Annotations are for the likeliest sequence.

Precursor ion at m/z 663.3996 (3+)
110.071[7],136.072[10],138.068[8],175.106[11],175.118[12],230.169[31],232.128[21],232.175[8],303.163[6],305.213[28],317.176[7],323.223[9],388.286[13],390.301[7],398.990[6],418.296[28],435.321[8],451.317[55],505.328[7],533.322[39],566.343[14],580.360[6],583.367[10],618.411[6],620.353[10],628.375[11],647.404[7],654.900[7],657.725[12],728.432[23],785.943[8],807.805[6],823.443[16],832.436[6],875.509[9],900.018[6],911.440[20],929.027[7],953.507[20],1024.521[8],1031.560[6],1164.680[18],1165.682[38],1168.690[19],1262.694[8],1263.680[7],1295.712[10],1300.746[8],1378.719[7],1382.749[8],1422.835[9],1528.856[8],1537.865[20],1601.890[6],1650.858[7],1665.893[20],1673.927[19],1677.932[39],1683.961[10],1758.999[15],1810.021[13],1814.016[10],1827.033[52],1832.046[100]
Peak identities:
  451.317 y1
  566.343 y2
  823.443 y4
  628.375 y5^2
  728.432 y7^2
  785.943 y8^2
  418.296 b1
  533.322 b2
  620.353 b3
  583.367 b5^2
  647.404 b6^2
  1422.835 b7
  1537.865 b8
  390.301 a1
  505.328 a2
  657.725 parent-NH3^3
  305.213 whole tag
Peptide call: [TMTpro]-LDSIK[TMTpro]QEDK[TMTpro] [0.99]
Modifications: a TMTpro tag on the N-terminus, a TMTpro tag on K5 and a TMTpro tag on K9
Error: -0.1 ppm
Matched intensity: 31%
Cleavages seen: 8 of 8
Order taken from the database: none

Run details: The origin of the sample is Mus musculus. Recorded for this sample: strain: C57BL/6J; genotype: wild type; mixed in run: ages 6, 15, 24 and 30 months. Proteolysis: trypsin. The peptides were measured on Orbitrap Fusion Lumos.